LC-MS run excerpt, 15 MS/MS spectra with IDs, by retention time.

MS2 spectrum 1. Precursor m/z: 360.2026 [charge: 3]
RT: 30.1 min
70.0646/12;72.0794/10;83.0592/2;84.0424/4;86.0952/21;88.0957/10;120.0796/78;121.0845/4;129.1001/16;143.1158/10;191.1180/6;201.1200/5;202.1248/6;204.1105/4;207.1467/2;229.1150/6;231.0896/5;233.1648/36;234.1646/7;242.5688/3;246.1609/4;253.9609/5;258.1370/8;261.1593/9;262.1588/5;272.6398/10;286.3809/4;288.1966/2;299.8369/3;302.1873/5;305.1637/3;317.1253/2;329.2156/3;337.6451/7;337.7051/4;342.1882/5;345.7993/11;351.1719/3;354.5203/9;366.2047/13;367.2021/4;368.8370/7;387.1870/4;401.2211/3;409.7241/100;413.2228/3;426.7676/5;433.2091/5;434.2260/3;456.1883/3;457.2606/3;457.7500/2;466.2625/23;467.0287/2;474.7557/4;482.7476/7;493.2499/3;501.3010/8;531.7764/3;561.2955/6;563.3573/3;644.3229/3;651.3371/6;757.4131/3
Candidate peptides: {"FLSGLKEER": 0.95}
Monoisotopic mass: 1077.5819 Da; Matched intensity: 57%; Bond coverage: 5 of 8; Protein: 6-phosphogluconate dehydrogenase, decarboxylating (L484_009662, W9RDY0); Protein positions: 296-304
Peak annotations: 409.7241 is y7^2, 120.0796 is F immonium, 233.1648 is a2, 466.2625 is y8^2, 86.0952 is L/I immonium, 366.2047 is y6^2, 272.6398 is y4-NH3^2, 261.1593 is b2, 354.5203 is parent-NH3^3, 561.2955 is y4, 433.2091 is y3, 387.1870 is internal KEE, 121.0845 is F immonium M+1, 457.2606 is y8-H2O^2, 757.4131 is b7-H2O, 457.7500 is y8-NH3^2

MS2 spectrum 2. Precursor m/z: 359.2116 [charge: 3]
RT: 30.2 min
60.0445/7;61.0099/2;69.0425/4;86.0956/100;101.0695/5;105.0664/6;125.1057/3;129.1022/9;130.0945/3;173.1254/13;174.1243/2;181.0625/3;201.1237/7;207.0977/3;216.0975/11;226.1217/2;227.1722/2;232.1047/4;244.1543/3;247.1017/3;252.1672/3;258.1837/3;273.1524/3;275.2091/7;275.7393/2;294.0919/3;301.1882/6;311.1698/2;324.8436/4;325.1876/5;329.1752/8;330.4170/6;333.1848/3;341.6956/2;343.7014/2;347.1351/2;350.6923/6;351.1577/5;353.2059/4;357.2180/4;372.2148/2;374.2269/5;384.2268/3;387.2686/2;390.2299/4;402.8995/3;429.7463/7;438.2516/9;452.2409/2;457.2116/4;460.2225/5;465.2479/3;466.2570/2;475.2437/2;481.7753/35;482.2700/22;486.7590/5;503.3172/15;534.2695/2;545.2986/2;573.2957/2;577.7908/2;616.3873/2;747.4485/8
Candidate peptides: {"LSQMILDKK": 0.99}
Monoisotopic mass: 1074.6107 Da; Matched intensity: 63%; Bond coverage: 7 of 8; Protein: 26S proteasome non-ATPase regulatory subunit 11 (L484_020511, W9SB87); Protein positions: 367-375
Peak annotations: 86.0956 is L/I immonium, 481.7753 is y8^2, 503.3172 is y4, 173.1254 is a2, 216.0975 is internal SQ, 438.2516 is y7^2, 129.1022 is y1-H2O, 747.4485 is y6, 429.7463 is y7-NH3^2, 60.0445 is S immonium, 275.2091 is y2, 201.1237 is b2, 301.1882 is a3, 374.2269 is y6^2, 101.0695 is Q immonium, 460.2225 is b4, 390.2299 is y3, 353.2059 is parent-H2O^3, 252.1672 is y4^2, 258.1837 is y2-NH3, 311.1698 is b3-H2O, 573.2957 is b5

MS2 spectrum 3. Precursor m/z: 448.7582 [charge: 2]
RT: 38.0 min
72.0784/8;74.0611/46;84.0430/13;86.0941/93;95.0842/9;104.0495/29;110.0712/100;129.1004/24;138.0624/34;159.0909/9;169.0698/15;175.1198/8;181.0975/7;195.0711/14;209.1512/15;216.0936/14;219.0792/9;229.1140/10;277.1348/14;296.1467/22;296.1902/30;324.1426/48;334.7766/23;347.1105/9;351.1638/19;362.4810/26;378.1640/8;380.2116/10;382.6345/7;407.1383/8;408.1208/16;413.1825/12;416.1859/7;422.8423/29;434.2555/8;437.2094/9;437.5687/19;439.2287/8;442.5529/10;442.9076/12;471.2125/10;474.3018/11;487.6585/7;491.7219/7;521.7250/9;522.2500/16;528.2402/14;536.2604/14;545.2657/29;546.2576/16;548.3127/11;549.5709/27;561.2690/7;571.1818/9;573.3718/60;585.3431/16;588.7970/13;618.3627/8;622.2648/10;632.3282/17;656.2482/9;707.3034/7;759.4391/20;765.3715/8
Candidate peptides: {"HWVSVLR": 0.95}
Monoisotopic mass: 895.5028 Da; Matched intensity: 33%; Bond coverage: 4 of 6; Protein: uracil phosphoribosyltransferase (L484_016969, W9QG49); Protein positions: 93-99
Peak annotations: 110.0712 is H immonium, 86.0941 is L/I immonium, 573.3718 is y5, 324.1426 is b2, 296.1467 is a2, 759.4391 is y6, 474.3018 is y4, 159.0909 is W immonium, 175.1198 is y1, 72.0784 is V immonium

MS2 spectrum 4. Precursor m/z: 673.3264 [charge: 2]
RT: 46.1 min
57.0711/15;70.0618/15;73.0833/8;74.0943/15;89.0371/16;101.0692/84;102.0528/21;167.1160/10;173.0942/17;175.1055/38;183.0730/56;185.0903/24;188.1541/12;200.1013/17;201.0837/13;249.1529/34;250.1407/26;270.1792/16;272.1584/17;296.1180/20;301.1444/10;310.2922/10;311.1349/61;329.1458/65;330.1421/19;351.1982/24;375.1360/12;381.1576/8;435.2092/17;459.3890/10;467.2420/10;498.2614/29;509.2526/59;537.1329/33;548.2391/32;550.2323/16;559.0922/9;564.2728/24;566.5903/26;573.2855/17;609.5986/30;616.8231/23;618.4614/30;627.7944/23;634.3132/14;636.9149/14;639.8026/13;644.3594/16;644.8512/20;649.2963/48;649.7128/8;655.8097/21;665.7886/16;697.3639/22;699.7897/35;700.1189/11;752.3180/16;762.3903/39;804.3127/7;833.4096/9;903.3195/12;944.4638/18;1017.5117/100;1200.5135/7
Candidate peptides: {"EAQPSAIVDEMR": 0.99}
Monoisotopic mass: 1344.6344 Da; Matched intensity: 38%; Bond coverage: 7 of 11; Protein: Eukaryotic translation initiation factor 6 (EIF6, W9RQ79); Protein positions: 395-406
Peak annotations: 1017.5117 is y9, 329.1458 is b3, 311.1349 is b3-H2O, 509.2526 is y9^2, 183.0730 is b2-H2O, 649.2963 is y5, 762.3903 is y6, 564.2728 is y10-H2O^2, 697.3639 is b7, 272.1584 is internal SAI, 573.2855 is y10^2, 173.0942 is a2, 435.2092 is y3, 550.2323 is y4, 201.0837 is b2, 833.4096 is y7

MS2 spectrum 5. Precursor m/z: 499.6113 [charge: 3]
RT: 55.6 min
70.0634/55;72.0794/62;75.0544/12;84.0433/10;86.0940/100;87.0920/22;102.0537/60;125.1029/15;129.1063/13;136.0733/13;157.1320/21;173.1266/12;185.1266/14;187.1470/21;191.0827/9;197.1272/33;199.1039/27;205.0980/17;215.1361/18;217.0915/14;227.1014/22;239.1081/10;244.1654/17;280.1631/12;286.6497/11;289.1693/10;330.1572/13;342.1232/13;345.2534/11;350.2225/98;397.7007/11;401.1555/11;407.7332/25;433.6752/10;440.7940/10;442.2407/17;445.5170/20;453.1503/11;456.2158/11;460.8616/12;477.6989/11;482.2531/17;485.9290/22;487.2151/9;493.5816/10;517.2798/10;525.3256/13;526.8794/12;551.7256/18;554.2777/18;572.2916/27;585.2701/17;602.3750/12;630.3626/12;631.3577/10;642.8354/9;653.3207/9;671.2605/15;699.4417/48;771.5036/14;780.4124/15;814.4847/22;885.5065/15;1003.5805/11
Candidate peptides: {"LTLDEPEPGVTVVK": 0.90}
Monoisotopic mass: 1495.8134 Da; Matched intensity: 45%; Bond coverage: 4 of 13; Protein: Activator of 90 kDa heat shock protein ATPase-1-like protein (L484_028032, W9SFX3); Protein positions: 298-311
Peak annotations: 86.0940 is L/I immonium, 350.2225 is y7^2, 72.0794 is V immonium, 102.0537 is E immonium, 70.0634 is P immonium, 699.4417 is y7, 197.1272 is b2-H2O, 572.2916 is b5, 187.1470 is a2, 554.2777 is b5-H2O, 215.1361 is b2, 173.1266 is y3^2, 345.2534 is y3, 84.0433 is E-H2O immonium

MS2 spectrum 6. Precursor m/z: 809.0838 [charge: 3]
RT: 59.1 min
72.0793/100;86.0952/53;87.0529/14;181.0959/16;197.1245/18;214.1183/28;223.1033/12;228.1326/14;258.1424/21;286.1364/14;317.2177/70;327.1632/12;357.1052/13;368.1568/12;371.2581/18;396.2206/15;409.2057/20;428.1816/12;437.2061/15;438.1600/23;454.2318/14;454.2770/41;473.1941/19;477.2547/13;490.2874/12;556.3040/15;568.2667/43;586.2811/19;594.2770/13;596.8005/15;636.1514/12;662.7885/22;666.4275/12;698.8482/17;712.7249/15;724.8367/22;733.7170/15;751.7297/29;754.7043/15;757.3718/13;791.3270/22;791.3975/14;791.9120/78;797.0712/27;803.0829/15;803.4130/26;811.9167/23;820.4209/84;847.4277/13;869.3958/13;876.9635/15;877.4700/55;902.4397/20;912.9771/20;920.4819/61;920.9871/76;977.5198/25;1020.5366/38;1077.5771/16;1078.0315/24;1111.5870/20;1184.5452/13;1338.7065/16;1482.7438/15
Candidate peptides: {"GDVNSISIGSGTNIQDNSLVHVAK": 0.90}
Monoisotopic mass: 2424.2245 Da; Matched intensity: 54%; Bond coverage: 10 of 23; Protein: Gamma carbonic anhydrase 1 (L484_026755, W9SCY1); Protein positions: 87-110
Peak annotations: 72.0793 is V immonium, 820.4209 is y16^2, 791.9120 is y15^2, 920.9871 is y18^2 M+1, 317.2177 is y3, 920.4819 is y18^2, 86.0952 is L/I immonium, 568.2667 is b6-H2O, 454.2770 is y4, 1020.5366 is y20^2, 751.7297 is y22^3, 214.1183 is internal VN, 803.4130 is parent-H2O^3 M+1, 258.1424 is internal SIG, 473.1941 is b5, 586.2811 is b6, 803.0829 is parent-H2O^3, 876.9635 is y17^2, 228.1326 is internal NI, 1184.5452 is b13-H2O, 666.4275 is y6, 368.1568 is b4-H2O

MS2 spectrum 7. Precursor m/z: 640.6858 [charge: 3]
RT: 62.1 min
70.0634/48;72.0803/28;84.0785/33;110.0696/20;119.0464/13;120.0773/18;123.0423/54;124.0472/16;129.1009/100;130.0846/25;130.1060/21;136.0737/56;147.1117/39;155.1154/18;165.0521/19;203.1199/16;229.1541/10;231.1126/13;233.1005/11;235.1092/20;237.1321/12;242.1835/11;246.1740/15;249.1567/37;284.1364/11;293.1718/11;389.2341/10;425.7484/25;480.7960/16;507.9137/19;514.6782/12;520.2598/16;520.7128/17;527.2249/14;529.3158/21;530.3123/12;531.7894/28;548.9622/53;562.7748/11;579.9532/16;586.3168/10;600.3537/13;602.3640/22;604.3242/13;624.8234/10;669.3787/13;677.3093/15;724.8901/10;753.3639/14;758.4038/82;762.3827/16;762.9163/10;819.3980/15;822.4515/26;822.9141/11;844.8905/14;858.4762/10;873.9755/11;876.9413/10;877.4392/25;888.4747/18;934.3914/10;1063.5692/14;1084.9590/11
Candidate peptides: {"YLKPNLEPDHIAPWVK": 0.90}
Monoisotopic mass: 1919.0305 Da; Matched intensity: 35%; Bond coverage: 7 of 15; Protein: Protein disulfide-isomerase (L484_013361, W9R743); Protein positions: 336-351
Peak annotations: 758.4038 is y13^2, 136.0737 is Y immonium, 70.0634 is P immonium, 147.1117 is y1, 249.1567 is a2, 531.7894 is y9^2, 72.0803 is V immonium, 822.4515 is y14^2, 425.7484 is y7^2, 130.0846 is y1-NH3, 529.3158 is y4, 110.0696 is H immonium, 600.3537 is y5, 858.4762 is b7, 229.1541 is y2-NH3

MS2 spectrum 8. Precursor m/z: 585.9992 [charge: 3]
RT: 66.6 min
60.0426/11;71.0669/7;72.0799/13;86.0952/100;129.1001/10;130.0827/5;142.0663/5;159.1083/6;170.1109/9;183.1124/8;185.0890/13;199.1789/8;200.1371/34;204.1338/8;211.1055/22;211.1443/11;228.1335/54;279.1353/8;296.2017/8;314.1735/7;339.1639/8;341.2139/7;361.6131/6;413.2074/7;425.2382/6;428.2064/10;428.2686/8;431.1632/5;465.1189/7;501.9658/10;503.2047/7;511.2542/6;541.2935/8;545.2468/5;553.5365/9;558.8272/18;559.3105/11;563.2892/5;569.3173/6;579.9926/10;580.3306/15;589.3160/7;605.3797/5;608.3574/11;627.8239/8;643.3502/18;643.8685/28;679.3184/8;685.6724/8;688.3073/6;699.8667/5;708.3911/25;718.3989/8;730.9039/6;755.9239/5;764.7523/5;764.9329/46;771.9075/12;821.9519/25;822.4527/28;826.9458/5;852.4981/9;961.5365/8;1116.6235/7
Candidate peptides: {"LNLEAVGVELDKTGAVK": 0.99}
Monoisotopic mass: 1754.9778 Da; Matched intensity: 58%; Bond coverage: 8 of 16
Peak annotations: 86.0952 is L/I immonium, 228.1335 is b2, 764.9329 is y15^2, 200.1371 is a2, 822.4527 is y16^2 M+1, 643.8685 is y13^2, 821.9519 is y16^2, 708.3911 is y14^2, 211.1055 is b2-NH3, 558.8272 is y11^2, 580.3306 is parent-NH3^3, 72.0799 is V immonium, 608.3574 is y12^2, 579.9926 is parent-H2O^3, 718.3989 is y7, 541.2935 is b5, 341.2139 is b3, 1116.6235 is y11, 755.9239 is b15^2, 699.8667 is y14-NH3^2

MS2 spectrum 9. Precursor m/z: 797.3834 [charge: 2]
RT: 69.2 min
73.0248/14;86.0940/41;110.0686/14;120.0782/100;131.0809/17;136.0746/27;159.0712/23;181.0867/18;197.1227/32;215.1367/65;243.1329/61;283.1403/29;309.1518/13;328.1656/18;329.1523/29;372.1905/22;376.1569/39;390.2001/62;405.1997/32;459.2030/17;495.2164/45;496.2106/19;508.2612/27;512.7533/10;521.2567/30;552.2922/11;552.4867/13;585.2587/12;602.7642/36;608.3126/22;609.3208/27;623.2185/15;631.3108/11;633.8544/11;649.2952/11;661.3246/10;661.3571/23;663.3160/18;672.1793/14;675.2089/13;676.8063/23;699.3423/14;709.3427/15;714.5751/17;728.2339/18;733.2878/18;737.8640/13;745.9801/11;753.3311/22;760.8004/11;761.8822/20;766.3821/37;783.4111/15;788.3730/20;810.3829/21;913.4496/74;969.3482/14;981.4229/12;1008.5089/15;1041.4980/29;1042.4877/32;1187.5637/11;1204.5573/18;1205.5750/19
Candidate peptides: {"ELFYQFGTITSC(+57.02)K": 0.99}
Monoisotopic mass: 1592.7545 Da; Matched intensity: 46%; Bond coverage: 8 of 12; Protein: Polyadenylate-binding protein (L484_027495, W9RY32); Protein positions: 330-342
Peak annotations: 120.0782 is F immonium, 913.4496 is y8, 215.1367 is a2, 390.2001 is b3, 243.1329 is b2, 495.2164 is y4, 86.0940 is L/I immonium, 766.3821 is y7, 521.2567 is y9^2, 1041.4980 is y9, 136.0746 is Y immonium, 372.1905 is b3-H2O, 608.3126 is y5, 810.3829 is b6-H2O, 788.3730 is parent-H2O^2, 663.3160 is b5-H2O, 1204.5573 is y10, 709.3427 is y6, 1187.5637 is y10-NH3

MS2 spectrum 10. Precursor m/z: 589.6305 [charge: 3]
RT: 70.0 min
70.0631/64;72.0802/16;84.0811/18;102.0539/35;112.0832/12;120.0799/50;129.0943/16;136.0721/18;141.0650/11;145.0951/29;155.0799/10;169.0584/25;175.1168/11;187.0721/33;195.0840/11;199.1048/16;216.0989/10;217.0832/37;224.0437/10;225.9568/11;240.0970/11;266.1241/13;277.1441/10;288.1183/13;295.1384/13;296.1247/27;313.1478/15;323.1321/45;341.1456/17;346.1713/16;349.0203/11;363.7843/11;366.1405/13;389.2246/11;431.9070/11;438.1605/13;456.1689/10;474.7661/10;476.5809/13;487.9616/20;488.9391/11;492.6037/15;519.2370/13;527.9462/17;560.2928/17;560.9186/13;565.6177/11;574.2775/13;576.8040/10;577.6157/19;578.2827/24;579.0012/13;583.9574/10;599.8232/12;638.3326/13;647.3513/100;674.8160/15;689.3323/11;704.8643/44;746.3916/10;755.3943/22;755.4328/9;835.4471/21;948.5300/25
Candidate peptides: {"EGATDPTFIYFAHGLK": 0.90}
Monoisotopic mass: 1765.8675 Da; Matched intensity: 48%; Bond coverage: 6 of 15; Protein: Translationally-controlled tumor protein homolog (L484_023512, W9RVE9); Protein positions: 149-164
Peak annotations: 647.3513 is y11^2, 70.0631 is P immonium, 120.0799 is F immonium, 704.8643 is y12^2, 217.0832 is internal TD, 102.0539 is a1, 187.0721 is b2, 948.5300 is y8, 169.0584 is b2-H2O, 755.3943 is y13^2, 835.4471 is y7, 84.0811 is K-NH3 immonium, 341.1456 is b4-H2O, 266.1241 is internal AHG, 288.1183 is internal ATD, 519.2370 is internal YFAH, 240.0970 is b3-H2O, 456.1689 is b5-H2O, 474.7661 is y8^2, 746.3916 is y13-H2O^2, 583.9574 is parent-NH3^3

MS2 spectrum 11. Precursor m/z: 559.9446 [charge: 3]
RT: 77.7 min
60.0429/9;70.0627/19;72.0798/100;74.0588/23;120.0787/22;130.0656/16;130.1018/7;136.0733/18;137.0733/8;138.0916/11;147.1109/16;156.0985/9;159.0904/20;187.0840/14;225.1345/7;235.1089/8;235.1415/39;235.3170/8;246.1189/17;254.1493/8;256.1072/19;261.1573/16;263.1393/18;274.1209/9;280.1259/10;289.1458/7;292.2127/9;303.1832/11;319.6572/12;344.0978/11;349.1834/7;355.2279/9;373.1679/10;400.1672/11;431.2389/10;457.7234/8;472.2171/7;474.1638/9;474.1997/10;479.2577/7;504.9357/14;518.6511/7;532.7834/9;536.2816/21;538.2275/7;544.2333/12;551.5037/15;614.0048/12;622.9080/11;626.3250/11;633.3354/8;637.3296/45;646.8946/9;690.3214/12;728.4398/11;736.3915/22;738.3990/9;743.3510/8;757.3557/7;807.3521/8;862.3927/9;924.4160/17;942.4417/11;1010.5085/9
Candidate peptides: {"YVFTSASWVTGAFNK": 0.99}
Monoisotopic mass: 1676.8199 Da; Matched intensity: 44%; Bond coverage: 7 of 14; Protein: Protein vip1 (L484_017758, W9RDT5); Protein positions: 215-229
Peak annotations: 72.0798 is V immonium, 637.3296 is y6, 235.1415 is a2, 74.0588 is y1^2, 120.0787 is F immonium, 736.3915 is y7, 536.2816 is y5, 159.0904 is W immonium, 136.0733 is Y immonium, 263.1393 is b2, 924.4160 is b8-H2O, 261.1573 is y2, 147.1109 is y1, 942.4417 is b8, 479.2577 is y4

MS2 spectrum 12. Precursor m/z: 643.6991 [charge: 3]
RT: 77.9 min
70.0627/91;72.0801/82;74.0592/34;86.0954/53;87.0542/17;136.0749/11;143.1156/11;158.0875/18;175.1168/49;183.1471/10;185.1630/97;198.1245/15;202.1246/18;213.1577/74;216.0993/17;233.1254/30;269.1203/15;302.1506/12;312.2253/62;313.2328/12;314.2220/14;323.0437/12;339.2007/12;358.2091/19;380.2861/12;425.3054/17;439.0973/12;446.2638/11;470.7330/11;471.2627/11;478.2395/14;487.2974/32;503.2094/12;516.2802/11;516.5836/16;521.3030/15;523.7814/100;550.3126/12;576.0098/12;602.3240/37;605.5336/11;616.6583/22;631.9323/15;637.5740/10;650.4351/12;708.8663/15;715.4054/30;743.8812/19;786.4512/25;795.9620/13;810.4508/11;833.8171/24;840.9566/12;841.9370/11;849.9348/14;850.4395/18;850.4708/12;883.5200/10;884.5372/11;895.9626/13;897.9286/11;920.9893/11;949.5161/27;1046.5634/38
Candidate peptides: {"VLVLAATNTPYALDQAIR": 0.99}
Monoisotopic mass: 1928.0731 Da; Matched intensity: 64%; Bond coverage: 10 of 17; Protein: Vacuolar protein sorting-associated protein 4 (L484_022368, W9QRN7); Protein positions: 269-286
Peak annotations: 523.7814 is y9^2, 185.1630 is a2, 70.0627 is P immonium, 72.0801 is V immonium, 213.1577 is b2, 312.2253 is b3, 86.0954 is L/I immonium, 175.1168 is y1, 1046.5634 is y9, 602.3240 is y5, 74.0592 is T immonium, 487.2974 is y4, 715.4054 is y6, 949.5161 is y8, 786.4512 is y7, 358.2091 is y6^2, 743.8812 is y14-H2O^2, 850.4395 is y16-NH3^2, 87.0542 is N immonium, 425.3054 is b4, 708.8663 is y13-NH3^2, 650.4351 is b7-H2O, 136.0749 is Y immonium, 883.5200 is b9

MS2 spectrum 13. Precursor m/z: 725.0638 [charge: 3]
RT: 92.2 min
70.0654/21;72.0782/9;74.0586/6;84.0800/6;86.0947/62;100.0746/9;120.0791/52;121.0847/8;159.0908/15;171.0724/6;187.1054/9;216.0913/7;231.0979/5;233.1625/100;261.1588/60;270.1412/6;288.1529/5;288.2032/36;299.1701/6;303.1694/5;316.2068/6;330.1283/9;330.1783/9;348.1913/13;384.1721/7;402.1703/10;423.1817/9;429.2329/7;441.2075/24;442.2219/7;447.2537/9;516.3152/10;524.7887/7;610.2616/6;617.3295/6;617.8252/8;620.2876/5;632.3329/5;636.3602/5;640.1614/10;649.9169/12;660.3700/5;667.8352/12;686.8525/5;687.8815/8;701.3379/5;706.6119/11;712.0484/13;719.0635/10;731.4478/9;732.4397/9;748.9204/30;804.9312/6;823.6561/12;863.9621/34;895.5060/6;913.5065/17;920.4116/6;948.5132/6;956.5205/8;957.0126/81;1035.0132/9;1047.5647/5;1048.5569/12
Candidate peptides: {"FLSVTEPELLKDAVDLDIR": 0.90}
Monoisotopic mass: 2172.1678 Da; Matched intensity: 64%; Bond coverage: 6 of 18; Protein: Heat shock protein 90 (L484_020019, W9SBQ7); Protein positions: 136-154
Peak annotations: 233.1625 is a2, 957.0126 is y17^2, 86.0947 is L/I immonium, 261.1588 is b2, 120.0791 is F immonium, 288.2032 is y2, 863.9621 is y15^2, 748.9204 is y13^2, 70.0654 is P immonium, 913.5065 is y16^2, 348.1913 is b3, 516.3152 is y4, 719.0635 is parent-H2O^3, 187.1054 is internal SV, 72.0782 is V immonium, 330.1783 is b3-H2O, 447.2537 is b4, 948.5132 is y17-NH3^2, 84.0800 is K-NH3 immonium, 74.0586 is T immonium, 804.9312 is y14-NH3^2, 288.1529 is internal SVT, 231.0979 is internal TE

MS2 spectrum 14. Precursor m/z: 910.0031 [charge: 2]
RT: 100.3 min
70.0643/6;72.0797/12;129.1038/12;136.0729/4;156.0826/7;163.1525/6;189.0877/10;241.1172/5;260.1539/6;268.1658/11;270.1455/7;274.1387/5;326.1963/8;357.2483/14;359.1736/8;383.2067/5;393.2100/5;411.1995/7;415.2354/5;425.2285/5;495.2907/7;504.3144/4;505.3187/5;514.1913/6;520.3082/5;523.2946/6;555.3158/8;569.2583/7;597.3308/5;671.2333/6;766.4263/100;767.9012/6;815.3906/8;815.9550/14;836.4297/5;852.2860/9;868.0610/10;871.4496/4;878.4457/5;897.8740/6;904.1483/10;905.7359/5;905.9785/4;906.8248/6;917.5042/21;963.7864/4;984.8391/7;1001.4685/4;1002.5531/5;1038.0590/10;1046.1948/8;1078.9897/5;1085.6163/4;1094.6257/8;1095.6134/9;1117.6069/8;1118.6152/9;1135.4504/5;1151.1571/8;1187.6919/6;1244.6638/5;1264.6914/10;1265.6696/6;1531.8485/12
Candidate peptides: {"TSVPGIFSIGDVAAFPLK": 0.90}
Monoisotopic mass: 1817.9927 Da; Matched intensity: 46%; Bond coverage: 8 of 17; Protein: monodehydroascorbate reductase (NADH) (L484_024220, W9QH91); Protein positions: 335-352
Peak annotations: 766.4263 is y15^2, 917.5042 is y9, 815.9550 is y16^2, 357.2483 is y3, 72.0797 is V immonium, 1531.8485 is y15, 268.1658 is internal PGI, 1264.6914 is y12, 189.0877 is b2, 1118.6152 is y11 M+1, 1117.6069 is y11, 555.3158 is b6, 270.1455 is b3-H2O, 70.0643 is P immonium, 1244.6638 is b13, 415.2354 is internal PGIF, 504.3144 is y4

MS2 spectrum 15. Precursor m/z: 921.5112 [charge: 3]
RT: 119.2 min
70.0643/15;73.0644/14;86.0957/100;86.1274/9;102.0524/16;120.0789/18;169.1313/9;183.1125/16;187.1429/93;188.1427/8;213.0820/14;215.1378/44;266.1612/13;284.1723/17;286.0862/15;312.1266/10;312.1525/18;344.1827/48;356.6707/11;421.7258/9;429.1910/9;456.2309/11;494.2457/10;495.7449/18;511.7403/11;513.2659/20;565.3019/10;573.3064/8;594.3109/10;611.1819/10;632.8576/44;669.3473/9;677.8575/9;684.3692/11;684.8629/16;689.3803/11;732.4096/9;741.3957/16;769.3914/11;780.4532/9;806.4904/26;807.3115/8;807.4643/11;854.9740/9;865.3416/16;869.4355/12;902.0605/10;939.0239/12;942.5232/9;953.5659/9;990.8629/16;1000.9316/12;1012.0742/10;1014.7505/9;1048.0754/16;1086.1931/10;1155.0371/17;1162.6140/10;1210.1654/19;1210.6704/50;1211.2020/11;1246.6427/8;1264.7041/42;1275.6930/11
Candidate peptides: {"TLEPEVAFLNASLIPDVFPVLAAAHK": 0.90}
Monoisotopic mass: 2761.5055 Da; Matched intensity: 51%; Bond coverage: 8 of 25; Protein: TP53RK-binding protein (L484_027533, W9SMK9); Protein positions: 33-58
Peak annotations: 86.0957 is L/I immonium, 187.1429 is a2, 1210.6704 is y23^2 M+1, 344.1827 is b3, 215.1378 is b2, 632.8576 is y12^2, 1264.7041 is y12, 806.4904 is y8, 1210.1654 is y23^2, 120.0789 is F immonium, 284.1723 is y2, 70.0643 is P immonium, 266.1612 is y2-H2O, 869.4355 is b8-H2O, 1012.0742 is y19^2, 953.5659 is y9, 669.3473 is b6, 780.4532 is y15-H2O^2

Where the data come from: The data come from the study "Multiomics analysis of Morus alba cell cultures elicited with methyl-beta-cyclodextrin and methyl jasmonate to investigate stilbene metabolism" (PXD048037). Sample source (organism): Morus alba. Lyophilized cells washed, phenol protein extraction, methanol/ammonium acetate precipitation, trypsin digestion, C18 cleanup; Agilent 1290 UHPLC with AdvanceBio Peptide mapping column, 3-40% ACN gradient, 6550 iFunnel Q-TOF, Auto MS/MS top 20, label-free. The sample: material: suspension culture cells; extract: total protein, phenol extraction, tryptic digest; treatment: control (unelicited); time: 72 h. Enzymatic digestion was performed using trypsin. The instrument in this experiment was 6550 iFunnel Q-TOF LC/MS; ions were fragmented by CID.